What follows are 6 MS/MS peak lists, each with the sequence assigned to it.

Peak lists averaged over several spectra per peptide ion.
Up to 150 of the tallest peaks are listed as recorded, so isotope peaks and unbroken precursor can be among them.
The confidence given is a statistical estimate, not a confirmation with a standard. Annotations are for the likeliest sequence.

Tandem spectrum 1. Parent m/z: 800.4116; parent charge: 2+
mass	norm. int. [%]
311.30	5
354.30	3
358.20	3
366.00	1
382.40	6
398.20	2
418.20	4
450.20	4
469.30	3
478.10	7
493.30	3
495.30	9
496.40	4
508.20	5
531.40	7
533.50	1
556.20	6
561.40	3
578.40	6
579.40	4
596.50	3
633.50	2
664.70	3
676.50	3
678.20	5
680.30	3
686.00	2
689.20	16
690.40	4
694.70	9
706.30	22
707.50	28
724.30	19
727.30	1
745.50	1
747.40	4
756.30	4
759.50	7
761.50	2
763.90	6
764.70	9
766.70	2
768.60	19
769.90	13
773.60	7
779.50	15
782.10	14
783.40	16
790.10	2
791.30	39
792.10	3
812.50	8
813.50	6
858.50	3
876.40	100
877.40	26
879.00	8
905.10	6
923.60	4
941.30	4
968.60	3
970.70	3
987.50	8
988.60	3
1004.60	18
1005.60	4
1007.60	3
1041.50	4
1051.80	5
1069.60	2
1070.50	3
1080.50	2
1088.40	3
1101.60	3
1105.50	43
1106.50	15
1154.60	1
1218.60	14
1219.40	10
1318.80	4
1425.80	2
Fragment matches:
418.20	y3+
531.40	y4+
678.20	y5+
779.50	y6+
876.40	y7+
1004.60	y8+
1105.50	y9+
1218.60	y10+
764.70	y13++
382.40	b4+
495.30	b5+
596.50	b6+
724.30	b7+
1069.60	b10+
1425.80	b13+
761.50	y6-H2O+
858.50	y7-H2O+
987.50	y8-NH3+
578.40	b6-H2O+
706.30	b7-H2O+
354.30	a4+
1041.50	a10+
707.50	b7-NH3+ or y12-H2O++
791.30	prec-H2O++
877.40	y7+ M+1
988.60	y8-NH3+ M+1
1005.60	y8+ M+1
1106.50	y9+ M+1
1219.40	y10+ M+1
First choice: APNVLTQPTM(ox)LNER [confident, 99%]
Order not shown by the fragments: P2-V4, N12-E13

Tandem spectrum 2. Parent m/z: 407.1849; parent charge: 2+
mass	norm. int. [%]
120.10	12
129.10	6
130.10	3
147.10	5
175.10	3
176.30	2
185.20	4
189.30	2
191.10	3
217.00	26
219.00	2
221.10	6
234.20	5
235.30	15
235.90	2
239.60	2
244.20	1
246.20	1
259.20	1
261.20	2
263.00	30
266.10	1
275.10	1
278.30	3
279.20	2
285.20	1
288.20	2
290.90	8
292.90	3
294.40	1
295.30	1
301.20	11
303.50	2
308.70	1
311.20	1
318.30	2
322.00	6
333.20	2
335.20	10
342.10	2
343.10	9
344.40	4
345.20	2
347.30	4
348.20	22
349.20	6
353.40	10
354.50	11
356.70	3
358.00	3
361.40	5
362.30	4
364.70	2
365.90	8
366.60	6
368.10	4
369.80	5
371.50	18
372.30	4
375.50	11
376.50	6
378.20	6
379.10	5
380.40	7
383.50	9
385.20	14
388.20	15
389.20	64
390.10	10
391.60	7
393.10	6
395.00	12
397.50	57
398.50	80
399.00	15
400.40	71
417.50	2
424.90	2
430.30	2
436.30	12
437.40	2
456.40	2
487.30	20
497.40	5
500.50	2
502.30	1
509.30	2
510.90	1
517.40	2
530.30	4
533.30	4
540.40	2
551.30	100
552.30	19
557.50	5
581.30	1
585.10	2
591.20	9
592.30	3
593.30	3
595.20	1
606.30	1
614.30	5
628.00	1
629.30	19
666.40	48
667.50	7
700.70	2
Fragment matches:
147.10	y1+
234.20	y2+
335.20	y3+
436.30	y4+
551.30	y5+
666.40	y6+
263.00	b2+
378.20	b3+
129.10	y1-H2O+
533.30	y5-H2O+
398.50	prec-H2O++
437.40	y4+ M+1
552.30	y5+ M+1
667.50	y6+ M+1
First choice: FDDTTSK [confident, 98%]
Order not shown by the fragments: none

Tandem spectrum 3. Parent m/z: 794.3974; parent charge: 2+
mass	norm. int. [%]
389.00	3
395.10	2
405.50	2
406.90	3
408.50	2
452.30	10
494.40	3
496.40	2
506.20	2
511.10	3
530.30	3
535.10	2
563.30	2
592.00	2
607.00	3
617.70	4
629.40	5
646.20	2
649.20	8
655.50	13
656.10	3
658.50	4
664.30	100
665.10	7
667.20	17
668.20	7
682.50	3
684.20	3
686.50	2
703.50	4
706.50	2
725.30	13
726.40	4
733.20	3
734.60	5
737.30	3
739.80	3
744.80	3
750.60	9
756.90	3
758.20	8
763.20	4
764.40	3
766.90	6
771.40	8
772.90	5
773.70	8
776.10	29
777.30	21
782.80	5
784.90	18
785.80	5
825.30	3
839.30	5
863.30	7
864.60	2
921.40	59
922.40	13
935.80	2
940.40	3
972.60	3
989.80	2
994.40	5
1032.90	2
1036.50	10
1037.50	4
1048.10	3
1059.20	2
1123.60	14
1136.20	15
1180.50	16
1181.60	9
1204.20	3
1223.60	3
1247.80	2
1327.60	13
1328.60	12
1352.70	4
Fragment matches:
725.30	y6+
921.40	y8+
1036.50	y9+
1123.60	y10+
1180.50	y11+
1327.60	y12+
664.30	y12++
667.20	b6+
863.30	b8+
1223.60	b11+
655.50	y12-H2O++
649.20	b6-H2O+
452.30	y4+ or y8-H2O++
668.20	b6+ M+1
726.40	y6+ M+1
922.40	y8+ M+1
1037.50	y9+ M+1
1181.60	y11+ M+1
1328.60	y12+ M+1
First choice: IFFGSDPVC(cam)ISFAK [confident, 99%]
Order not shown by the fragments: I1-F2, P7-V8, C9-S11, F12-K14

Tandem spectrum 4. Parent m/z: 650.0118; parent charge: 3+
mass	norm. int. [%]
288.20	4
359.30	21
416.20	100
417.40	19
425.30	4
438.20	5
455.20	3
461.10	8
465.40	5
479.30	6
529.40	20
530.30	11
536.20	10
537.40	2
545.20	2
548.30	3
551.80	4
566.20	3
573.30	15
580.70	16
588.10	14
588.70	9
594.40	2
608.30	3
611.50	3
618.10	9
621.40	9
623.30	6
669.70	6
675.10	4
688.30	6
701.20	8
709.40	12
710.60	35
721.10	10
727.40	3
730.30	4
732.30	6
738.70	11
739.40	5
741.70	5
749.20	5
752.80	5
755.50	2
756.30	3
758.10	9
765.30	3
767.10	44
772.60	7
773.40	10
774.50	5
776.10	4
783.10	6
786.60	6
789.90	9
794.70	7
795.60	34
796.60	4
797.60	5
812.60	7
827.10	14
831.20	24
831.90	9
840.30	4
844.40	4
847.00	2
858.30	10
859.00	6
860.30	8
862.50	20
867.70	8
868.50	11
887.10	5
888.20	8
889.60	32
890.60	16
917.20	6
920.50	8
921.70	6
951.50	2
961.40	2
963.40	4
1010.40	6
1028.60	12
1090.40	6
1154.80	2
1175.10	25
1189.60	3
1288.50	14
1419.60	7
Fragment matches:
288.20	y2+
359.30	y3+
416.20	y4+
529.40	y5+
773.40	y7+
920.50	y8+
1189.60	y11+
688.30	y13++
738.70	y14++
831.90	y16++
889.60	y17++
573.30	b6+
858.30	b9+
1028.60	b11+
588.10	b12++
1288.50	b13+
1419.60	b14+
710.60	b14++
767.10	b15++
795.60	b16++
831.20	b17++
755.50	y7-H2O+
758.10	b15-H2O++
417.40	y4+ M+1
First choice: AVDDATADVGIFLMLGALR [confident, 99%]
Order not shown by the fragments: A1-V2, D4-A5, A7-D8, G10-I11, L18-R19

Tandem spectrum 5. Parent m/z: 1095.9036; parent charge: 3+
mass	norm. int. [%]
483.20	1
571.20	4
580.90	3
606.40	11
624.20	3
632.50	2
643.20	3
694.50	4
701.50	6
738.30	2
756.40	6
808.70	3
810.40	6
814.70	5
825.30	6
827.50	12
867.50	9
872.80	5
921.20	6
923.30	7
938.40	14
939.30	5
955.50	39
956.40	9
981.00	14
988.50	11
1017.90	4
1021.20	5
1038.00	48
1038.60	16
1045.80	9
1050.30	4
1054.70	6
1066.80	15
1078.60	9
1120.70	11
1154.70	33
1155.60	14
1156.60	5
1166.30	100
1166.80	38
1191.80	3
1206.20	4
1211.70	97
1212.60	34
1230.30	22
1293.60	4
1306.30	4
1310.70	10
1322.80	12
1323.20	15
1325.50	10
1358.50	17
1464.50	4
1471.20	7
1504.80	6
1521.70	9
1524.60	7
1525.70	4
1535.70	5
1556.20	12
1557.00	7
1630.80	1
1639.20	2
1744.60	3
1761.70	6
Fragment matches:
701.50	y6+
1154.70	y10+
1211.70	y11+
606.40	y11++
1310.70	y12+
981.00	y18++
1045.80	y19++
1166.30	y22++
1230.30	y23++
1323.20	y25++
1358.50	y26++
571.20	b6+
756.40	b8+
827.50	b9+
955.50	b10+
1325.50	b14+
1535.70	b16+
988.50	b20++
1038.00	b21++
1066.80	b22++
1471.20	b29++
1556.20	b31++
810.40	b9-NH3+
938.40	b10-NH3+
939.30	b10-NH3+ M+1
956.40	b10+ M+1
1155.60	y10+ M+1
1212.60	y11+ M+1
First choice: ADAEAIANAQPGSEPLLIDVVGPDQINEIVAR [fairly confident, 90%]
Order not shown by the fragments: A1-I6, P11-S13, P15-L16, L17-V20, P23-I26, N27-I29, V30-A31

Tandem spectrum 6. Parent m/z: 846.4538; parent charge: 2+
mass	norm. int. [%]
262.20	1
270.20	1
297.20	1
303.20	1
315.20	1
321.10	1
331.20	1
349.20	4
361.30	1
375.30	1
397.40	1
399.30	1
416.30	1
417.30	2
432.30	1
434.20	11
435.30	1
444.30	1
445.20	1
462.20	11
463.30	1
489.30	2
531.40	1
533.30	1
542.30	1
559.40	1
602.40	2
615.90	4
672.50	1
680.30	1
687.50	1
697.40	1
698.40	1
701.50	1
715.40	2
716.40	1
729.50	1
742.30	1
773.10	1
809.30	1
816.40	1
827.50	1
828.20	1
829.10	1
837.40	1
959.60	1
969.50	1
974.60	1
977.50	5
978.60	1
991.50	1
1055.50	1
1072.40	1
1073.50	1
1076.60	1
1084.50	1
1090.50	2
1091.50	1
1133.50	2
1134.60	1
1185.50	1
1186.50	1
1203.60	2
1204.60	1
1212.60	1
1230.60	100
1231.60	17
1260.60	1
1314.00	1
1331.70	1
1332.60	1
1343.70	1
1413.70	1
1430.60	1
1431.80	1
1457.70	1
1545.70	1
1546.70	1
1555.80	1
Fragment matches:
489.30	y5+
602.40	y6+
977.50	y9+
1133.50	y11+
1230.60	y12+
615.90	y12++
349.20	b3+
462.20	b4+
715.40	b7+
1203.60	b11+
434.20	a4+
463.30	b4+ M+1
716.40	b7+ M+1
978.60	y9+ M+1
1134.60	y11+ M+1
1204.60	b11+ M+1
1231.60	y12+ M+1
First choice: FSNIPGVEFVIGAVDK [confident, 99%]
Order not shown by the fragments: F1-N3, G6-V7, E8-V10, G12-K16

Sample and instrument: The sample was taken from Schizosaccharomyces pombe. The spectra were recorded with CID fragmentation. Low-resolution MS/MS; allow 0.5 m/z on fragment masses.